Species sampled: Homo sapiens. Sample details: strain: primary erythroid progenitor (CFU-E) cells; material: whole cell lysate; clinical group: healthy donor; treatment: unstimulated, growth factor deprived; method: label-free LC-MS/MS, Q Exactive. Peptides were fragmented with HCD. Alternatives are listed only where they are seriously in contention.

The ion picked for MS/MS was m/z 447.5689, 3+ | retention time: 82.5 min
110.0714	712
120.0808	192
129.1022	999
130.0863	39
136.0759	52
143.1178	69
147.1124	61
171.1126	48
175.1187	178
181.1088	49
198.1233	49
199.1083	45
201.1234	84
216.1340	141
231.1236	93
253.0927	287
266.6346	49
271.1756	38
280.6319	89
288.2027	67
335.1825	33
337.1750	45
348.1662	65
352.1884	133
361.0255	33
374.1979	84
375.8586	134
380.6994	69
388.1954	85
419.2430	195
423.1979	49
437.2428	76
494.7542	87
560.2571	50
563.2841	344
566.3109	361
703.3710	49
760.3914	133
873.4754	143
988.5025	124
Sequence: SKHDLGHFMLR - 98%
PTMs: none | Elemental formula: C59H93N19O15S | Monoisotopic mass: 1339.6819 Da | Error: +2.2 ppm | Explained intensity: 68% | Bonds covered: 9 of 10 | Species: Homo sapiens | Order not fixed by the main ion series: S1-K2
Matched peaks: 110.0714 imm. H; 120.0808 imm. F; 143.1178 internal LG-CO; 171.1126 internal LG; 175.1187 y1; 198.1233 b2-H2O; 199.1083 b2-NH3; 216.1340 b2; 253.0927 internal HD; 271.1756 y2-NH3; 288.2027 y2; 335.1825 b3-H2O; 352.1884 y5^2; 375.8586 y9^3; 380.6994 y6^2; 388.1954 b7^2; 419.2430 y3; 423.1979 internal HDLG; 437.2428 y7^2; 494.7542 y8^2; 563.2841 y9^2; 566.3109 y4; 703.3710 y5; 760.3914 y6; 873.4754 y7; 988.5025 y8